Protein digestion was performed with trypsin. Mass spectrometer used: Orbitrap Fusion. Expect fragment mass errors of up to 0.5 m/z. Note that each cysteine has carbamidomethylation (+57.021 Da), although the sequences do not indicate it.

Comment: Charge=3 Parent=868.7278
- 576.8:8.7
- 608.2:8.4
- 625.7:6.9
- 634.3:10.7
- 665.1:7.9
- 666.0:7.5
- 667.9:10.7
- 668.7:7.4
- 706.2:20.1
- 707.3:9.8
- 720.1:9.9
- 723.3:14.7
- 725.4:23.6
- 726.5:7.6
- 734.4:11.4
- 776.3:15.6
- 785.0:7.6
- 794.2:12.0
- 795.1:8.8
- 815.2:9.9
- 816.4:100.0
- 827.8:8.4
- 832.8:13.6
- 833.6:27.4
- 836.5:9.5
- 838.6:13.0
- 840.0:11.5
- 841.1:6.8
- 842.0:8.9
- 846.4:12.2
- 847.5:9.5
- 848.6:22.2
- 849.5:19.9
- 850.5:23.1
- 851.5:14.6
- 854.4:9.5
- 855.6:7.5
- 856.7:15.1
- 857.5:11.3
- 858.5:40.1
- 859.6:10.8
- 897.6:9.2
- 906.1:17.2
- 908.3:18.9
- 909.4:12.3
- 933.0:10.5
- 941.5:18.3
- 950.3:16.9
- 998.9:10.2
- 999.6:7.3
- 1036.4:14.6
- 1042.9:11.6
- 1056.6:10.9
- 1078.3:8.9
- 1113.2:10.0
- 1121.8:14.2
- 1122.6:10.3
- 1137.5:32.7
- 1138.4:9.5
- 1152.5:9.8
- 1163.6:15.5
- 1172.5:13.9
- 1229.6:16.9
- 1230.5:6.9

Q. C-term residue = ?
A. Lysine (K)

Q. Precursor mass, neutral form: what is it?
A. First m/z − 1.00728, then × 3: 2603.162 Da.

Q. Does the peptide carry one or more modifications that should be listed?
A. Yes, the peptide has oxidation on M7.

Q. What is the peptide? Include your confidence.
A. AQIHNIM[+15.9949]DNVDSITQNADDMTNK
Estimated confidence: high

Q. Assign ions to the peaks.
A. b10^2 at 576.8, y5 at 608.2, b11^2 at 634.3, y6 at 723.3, b13^2 at 734.4, b14^2 at 785.0, y7 at 794.2, y15^2 at 833.6, b16^2 at 906.1, y8 at 908.3, y8 iso1 at 909.4, b17^2 at 941.5, b18^2 at 998.9, y9 at 1036.4, b19^2 at 1056.6, y10 at 1137.5, y10 iso1 at 1138.4, b10 at 1152.5, b21^2 at 1172.5, b22^2 at 1229.6

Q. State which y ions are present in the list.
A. y5, y6, y7, y8, y9, y10 and y15.